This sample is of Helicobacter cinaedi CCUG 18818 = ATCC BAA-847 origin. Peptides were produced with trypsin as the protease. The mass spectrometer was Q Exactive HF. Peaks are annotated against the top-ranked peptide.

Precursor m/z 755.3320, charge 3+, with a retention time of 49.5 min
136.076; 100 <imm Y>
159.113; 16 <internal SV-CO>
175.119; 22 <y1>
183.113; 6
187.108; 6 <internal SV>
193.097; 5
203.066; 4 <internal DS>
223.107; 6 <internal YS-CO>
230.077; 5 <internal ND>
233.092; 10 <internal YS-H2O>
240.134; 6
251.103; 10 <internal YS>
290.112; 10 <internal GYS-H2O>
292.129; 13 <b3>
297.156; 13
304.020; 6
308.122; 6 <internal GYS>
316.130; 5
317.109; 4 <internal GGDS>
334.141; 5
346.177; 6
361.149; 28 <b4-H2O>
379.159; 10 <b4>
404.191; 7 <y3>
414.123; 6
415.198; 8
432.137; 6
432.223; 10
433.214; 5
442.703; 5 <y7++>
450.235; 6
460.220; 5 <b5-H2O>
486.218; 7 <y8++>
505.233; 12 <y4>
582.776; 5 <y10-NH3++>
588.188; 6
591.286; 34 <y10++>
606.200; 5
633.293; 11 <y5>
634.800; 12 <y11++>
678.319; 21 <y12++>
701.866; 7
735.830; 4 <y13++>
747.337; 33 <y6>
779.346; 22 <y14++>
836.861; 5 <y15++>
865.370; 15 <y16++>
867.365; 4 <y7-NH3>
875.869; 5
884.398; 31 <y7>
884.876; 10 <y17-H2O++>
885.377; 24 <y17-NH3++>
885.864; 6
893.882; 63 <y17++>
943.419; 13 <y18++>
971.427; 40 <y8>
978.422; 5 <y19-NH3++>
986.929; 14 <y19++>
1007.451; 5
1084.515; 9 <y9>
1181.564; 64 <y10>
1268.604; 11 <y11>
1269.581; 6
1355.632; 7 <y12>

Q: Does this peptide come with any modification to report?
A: No, none to report.

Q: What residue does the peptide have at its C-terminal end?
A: Residue: arginine (R).

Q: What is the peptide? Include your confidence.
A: AGYSVGGDSDSSPLSHNQTNDR
Match confidence: secure